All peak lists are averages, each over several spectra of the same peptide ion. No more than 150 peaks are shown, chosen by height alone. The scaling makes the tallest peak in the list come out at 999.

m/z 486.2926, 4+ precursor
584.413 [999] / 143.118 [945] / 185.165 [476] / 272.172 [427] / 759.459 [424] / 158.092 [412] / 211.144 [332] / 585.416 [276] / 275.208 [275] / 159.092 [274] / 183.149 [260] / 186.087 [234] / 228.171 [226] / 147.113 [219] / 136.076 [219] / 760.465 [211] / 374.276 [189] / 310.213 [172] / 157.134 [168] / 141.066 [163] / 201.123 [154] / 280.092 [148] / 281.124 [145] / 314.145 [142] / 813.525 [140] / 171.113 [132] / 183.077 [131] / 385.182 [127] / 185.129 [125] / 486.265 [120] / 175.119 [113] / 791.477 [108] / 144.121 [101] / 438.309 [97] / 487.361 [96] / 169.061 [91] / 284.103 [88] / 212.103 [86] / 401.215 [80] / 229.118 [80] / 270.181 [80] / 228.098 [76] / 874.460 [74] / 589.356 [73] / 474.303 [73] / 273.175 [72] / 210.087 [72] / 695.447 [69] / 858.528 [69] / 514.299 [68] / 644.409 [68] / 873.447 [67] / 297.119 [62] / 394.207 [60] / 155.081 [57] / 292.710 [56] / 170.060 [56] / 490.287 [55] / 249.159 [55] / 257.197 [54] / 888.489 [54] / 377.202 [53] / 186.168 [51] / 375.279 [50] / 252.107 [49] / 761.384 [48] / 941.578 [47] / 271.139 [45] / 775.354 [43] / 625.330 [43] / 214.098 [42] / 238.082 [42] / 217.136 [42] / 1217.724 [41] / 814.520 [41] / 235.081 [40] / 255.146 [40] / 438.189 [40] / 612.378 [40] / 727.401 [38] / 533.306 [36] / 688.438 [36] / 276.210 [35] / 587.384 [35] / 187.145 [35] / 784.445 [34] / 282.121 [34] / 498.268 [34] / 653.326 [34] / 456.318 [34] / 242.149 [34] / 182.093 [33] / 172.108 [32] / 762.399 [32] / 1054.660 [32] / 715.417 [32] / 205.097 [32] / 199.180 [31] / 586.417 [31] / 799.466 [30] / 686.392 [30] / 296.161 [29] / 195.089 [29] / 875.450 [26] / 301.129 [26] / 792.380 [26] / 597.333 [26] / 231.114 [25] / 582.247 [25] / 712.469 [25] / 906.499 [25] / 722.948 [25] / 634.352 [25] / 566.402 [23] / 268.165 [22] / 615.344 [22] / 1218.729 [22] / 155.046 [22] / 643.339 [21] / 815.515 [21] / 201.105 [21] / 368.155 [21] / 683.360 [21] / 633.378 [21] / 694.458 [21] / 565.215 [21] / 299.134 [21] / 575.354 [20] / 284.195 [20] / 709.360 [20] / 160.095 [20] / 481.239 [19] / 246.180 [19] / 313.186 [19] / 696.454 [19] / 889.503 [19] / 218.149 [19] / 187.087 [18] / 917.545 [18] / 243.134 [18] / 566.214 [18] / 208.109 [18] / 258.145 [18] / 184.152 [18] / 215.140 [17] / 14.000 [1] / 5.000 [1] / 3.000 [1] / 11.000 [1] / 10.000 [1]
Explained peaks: y1 +K 147.113; y2 +K 275.208; y3 +V 374.276; y5 +PL 584.413; y5(2+) 292.710; y6 +Q 712.469; y7 +T 813.525; y8 +Q 941.578; y9 +L 1054.660; y10 +Y 1217.724; y12(2+) +VK 722.948; b2 +NA 186.087; b3 +Q 314.145; b4 +A 385.182; b5 +I 498.268; b6 +V 597.333; b8 +KY 888.489; y2-H2O 257.197; y5-NH3(2+) 284.195; y6-NH3 695.447; b2-NH3 169.061; b3-NH3 297.119; b4-NH3 368.155; b5-NH3 481.239; a2 158.092; int(AQA) 271.139; int(PLV) 310.213; int(QAI) 313.186; int(PLVK) 438.309; int(KYLQ) 533.306; Y immonium 136.076; y2 13C 276.210; y3 13C 375.279; y5 13C 585.416; y5 13C2 586.417; y6-NH3 13C 696.454; y7 13C 814.520; y7 13C2 815.515; b8 13C 889.503; y10 13C 1218.729
Proposed sequence: NAQAIVKYLQTQPLVKK (0.99)
Formula: C89H152N24O24
Calculated monoisotopic mass: 1941.1411 Da
Backbone bonds with an ion: 14 of 16
Organism: Escherichia coli

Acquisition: The biological material was derived from Escherichia coli. Fragmented by HCD.